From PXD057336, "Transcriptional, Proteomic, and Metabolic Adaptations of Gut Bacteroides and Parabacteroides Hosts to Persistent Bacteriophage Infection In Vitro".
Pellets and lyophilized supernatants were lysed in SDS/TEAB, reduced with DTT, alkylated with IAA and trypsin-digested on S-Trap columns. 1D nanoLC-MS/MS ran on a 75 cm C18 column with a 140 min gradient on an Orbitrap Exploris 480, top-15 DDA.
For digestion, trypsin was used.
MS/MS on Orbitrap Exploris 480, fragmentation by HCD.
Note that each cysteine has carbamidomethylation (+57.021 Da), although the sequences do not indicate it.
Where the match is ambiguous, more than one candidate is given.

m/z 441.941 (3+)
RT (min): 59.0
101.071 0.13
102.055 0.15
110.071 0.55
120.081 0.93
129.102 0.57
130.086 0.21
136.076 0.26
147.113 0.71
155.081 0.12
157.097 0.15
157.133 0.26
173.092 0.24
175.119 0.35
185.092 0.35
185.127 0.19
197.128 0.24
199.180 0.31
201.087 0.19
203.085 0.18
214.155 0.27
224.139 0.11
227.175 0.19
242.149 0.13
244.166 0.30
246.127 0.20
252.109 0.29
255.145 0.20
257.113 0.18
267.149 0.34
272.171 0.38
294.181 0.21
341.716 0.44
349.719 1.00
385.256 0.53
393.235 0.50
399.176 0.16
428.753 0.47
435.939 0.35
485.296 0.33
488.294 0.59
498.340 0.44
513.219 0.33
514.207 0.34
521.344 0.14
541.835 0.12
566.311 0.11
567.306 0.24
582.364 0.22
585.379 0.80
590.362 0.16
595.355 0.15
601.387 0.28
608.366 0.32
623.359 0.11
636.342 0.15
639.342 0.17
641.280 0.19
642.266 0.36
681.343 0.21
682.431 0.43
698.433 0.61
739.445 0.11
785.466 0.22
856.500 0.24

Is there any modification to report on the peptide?
None to report.

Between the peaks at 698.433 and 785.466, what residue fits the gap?
Delta = 87.033; match: serine (S) (residue mass 87.032).

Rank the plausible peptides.
QLLLASPLGQKR
Posterior probability: 99%
Could also be: none

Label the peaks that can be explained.
349.719 = y6²⁺ | 698.433 = y6 | 488.294 = y4 | 393.235 = y7²⁺ | 428.753 = y8²⁺ | 175.119 = y1 | 435.939 = parent-H2O³⁺ | 485.296 = y9²⁺ | 214.155 = a2 | 856.500 = y8 | 785.466 = y7 | 521.344 = b5-H2O | 101.071 = a1 | 242.149 = b2 | 541.835 = y10²⁺ | 224.139 = b2-H2O

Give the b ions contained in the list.
b2.